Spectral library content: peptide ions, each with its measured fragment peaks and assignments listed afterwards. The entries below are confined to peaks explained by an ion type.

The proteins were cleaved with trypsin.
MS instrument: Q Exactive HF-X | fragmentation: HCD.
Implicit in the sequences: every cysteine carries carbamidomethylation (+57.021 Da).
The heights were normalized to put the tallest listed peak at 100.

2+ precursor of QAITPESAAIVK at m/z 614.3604
129.10=15 = y1-H2O
147.11=21 = y1
172.11=25 = a2
182.10=32 = b2-H2O
200.11=40 = b2
246.18=16 = y2
295.18=13 = b3-H2O
296.16=22 = b3-NH3
313.19=27 = b3
397.21=37 = b4-NH3
407.74=47 = y8++
456.21=13 = PESAA internal
458.27=13 = y9++
569.30=15 = PESAAI internal
588.38=13 = y6
605.35=60 = precursor-H2O++
814.48=100 = y8
915.53=43 = y9
1028.61=28 = y10
Match confidence: 99%